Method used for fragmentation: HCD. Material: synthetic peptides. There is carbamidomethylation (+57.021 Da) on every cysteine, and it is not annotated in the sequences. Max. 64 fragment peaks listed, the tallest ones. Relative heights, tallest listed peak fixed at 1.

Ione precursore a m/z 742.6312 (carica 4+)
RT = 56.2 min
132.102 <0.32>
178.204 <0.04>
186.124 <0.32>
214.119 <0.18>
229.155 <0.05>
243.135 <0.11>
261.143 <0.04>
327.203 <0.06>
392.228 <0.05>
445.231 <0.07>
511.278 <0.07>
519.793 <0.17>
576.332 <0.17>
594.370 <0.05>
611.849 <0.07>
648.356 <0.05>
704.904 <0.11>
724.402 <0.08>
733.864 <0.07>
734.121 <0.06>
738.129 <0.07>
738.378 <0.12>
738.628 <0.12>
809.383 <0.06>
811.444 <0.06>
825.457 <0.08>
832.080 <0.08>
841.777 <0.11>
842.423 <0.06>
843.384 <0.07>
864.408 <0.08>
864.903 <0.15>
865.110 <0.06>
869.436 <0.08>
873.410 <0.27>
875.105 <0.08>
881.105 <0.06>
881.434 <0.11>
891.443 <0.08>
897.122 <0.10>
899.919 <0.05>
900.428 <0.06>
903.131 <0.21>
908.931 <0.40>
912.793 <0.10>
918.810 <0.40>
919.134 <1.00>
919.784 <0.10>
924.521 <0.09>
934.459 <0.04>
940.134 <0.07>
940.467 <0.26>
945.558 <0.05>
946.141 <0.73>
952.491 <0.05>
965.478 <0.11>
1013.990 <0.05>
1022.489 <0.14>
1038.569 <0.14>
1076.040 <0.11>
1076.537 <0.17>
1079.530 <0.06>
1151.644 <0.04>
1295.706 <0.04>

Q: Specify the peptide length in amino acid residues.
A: Residue count: 26.

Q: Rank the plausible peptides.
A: NVLFHSLLNLAQEDHSFNAKPFPSEL
Assignment confidence: 0.99
Not ruled out: -

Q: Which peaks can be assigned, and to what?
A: 132.10 y1, 186.12 a2, 214.12 b2, 243.14 y2-H2O, 261.14 y2, 327.20 b3, 445.23 y4, 511.28 b9-NH3^2, 519.79 b9^2, 576.33 b10^2, 611.85 b11^2, 738.13 precursor-H2O^4, 738.38 precursor-NH3^4, 738.63 precursor-NH3^4 isotope, 809.38 y14^2, 811.44 b7, 832.08 y22^3, 841.78 b22^3, 864.41 y15-H2O^2, 864.90 y15-NH3^2, 873.41 y15^2, 881.11 y23^3, 881.43 y23^3 isotope, 899.92 y16-H2O^2, 900.43 y16-NH3^2, 903.13 b24^3, 908.93 y16^2, 918.81 y24^3, 924.52 b8, 946.14 b25^3, 965.48 y17^2, 1013.99 y18-NH3^2, 1022.49 y18^2, 1038.57 b9, 1076.04 b19^2, 1076.54 b19^2 isotope, 1151.64 b10

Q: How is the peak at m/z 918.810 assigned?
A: The peak at m/z 918.810 comes from y24^3, that is, the last 24 residues (LFHSLLNLAQEDHSFNAKPFPSEL), charge 3+.

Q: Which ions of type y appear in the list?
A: y1, y2, y4, y14, y15, y16, y17, y18, y22, y23 and y24.

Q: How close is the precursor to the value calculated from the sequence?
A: By calculation the m/z is 742.6304, which means an error of +1.0 ppm.